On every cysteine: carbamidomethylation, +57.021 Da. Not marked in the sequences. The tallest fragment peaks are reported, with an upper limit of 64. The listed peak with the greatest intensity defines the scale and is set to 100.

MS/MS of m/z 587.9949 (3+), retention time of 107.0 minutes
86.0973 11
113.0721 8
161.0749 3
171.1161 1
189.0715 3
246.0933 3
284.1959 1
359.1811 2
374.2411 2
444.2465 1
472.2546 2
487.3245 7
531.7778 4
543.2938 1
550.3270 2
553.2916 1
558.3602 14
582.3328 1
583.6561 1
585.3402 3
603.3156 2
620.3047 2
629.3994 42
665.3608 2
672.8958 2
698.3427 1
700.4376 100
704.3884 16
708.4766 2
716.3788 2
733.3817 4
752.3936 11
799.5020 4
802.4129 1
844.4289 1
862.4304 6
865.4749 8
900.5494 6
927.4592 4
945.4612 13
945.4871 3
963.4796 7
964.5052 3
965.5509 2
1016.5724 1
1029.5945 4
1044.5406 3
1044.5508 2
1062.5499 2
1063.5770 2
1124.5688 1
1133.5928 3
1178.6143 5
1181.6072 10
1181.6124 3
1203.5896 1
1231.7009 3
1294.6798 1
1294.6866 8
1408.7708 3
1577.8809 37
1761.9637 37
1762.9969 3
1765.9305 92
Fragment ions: 86.0973 is imm(L/I), 374.2411 is y_3, 487.3245 is y_4, 531.7778 is b_9^2, 558.3602 is y_5, 620.3047 is b_5, 629.3994 is y_6, 700.4376 is y_7, 733.3817 is b_6, 799.5020 is y_8, 844.4289 is b_7-H2O, 862.4304 is b_7, 900.5494 is y_9, 945.4612 is b_8-H2O, 963.4796 is b_8, 1029.5945 is y_10, 1044.5406 is b_9-H2O, 1062.5499 is b_9, 1133.5928 is b_10
Sequence: EKTNFLETVAAALNLK - firm, 99%
Molecular formula: C79H132N20O25 | Precursor mass error: -2.5 ppm | Share of listed intensity explained: 43% | Bonds covered: 9 of 15 | Protein match: Arginine deiminase (arcA, A0A5E6TE59) | Residues: 321-336 | Observed mass: 1760.963 Da

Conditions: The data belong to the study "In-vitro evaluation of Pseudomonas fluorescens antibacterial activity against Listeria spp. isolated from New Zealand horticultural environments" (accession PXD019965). The sample derives from Pseudomonas fluorescens. Sample conditions: material: cells; medium: BHI broth; time: 24 h growth; extract: whole-cell lysate, tryptic digest. The sample was digested using trypsin. Which instrument? TripleTOF 6600.